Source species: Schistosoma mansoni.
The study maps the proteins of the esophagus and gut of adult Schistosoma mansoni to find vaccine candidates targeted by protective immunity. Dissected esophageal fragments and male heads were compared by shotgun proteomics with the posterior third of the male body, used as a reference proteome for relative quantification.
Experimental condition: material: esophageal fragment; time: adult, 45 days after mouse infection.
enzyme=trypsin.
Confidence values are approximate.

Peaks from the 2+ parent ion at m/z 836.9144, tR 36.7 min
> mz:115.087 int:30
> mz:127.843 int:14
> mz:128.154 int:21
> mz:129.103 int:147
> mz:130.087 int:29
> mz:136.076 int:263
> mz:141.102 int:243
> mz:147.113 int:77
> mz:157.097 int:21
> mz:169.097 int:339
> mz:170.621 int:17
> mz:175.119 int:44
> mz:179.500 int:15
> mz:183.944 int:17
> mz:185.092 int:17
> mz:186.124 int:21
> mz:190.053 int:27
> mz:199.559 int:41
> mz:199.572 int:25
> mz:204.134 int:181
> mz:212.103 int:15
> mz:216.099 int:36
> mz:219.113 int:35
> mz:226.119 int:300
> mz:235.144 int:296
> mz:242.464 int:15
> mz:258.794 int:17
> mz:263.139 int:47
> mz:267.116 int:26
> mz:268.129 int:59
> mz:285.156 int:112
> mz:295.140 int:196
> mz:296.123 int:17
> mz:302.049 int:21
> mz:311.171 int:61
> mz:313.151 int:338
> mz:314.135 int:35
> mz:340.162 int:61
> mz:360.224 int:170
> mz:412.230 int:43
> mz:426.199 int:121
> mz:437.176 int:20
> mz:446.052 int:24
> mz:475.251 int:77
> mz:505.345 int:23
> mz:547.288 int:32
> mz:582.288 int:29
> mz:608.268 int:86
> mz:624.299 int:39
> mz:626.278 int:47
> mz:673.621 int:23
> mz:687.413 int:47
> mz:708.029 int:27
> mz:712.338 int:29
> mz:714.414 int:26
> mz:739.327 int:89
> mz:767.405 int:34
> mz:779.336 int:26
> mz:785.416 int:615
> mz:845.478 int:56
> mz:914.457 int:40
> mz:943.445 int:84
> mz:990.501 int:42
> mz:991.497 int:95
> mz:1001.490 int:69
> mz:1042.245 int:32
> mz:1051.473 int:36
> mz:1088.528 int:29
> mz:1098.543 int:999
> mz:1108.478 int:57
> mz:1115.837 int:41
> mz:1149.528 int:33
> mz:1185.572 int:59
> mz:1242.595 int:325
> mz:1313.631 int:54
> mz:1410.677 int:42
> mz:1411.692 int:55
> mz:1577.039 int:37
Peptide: YVPAGSPSEPNVDGVGK
Reliability: 99%
Also possible: nothing close
Elemental formula: C73H113N19O26
Calculated mass: 1671.8104 Da
Share of listed intensity explained: 74%
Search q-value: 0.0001
Observed mass: 1671.814 Da
Interpreted peaks:
m/z 129.10: y1-H2O
m/z 130.09: y1-NH3
m/z 136.08: immonium Y
m/z 141.10: PA-CO internal
m/z 147.11: y1
m/z 157.10: GV internal
m/z 169.10: PA internal
m/z 185.09: SP internal
m/z 186.12: y2-H2O
m/z 204.13: y2
m/z 212.10: PN internal
m/z 216.10: AGS internal
m/z 226.12: PAG internal
m/z 235.14: a2
m/z 263.14: b2
m/z 296.12: PSE-H2O internal
m/z 311.17: PNV internal
m/z 313.15: PAGS internal
m/z 314.14: PSE internal
m/z 360.22: y4
m/z 426.20: PNVD internal
m/z 475.25: y5
m/z 582.29: PNVDGV internal
m/z 624.30: PSEPNV internal
m/z 767.41: y8-H2O
m/z 785.42: y8
m/z 914.46: y9
m/z 1001.49: y10
m/z 1098.54: y11
m/z 1185.57: y12
m/z 1242.60: y13
m/z 1313.63: y14
m/z 1410.68: y15
m/z 1411.69: y15 iso1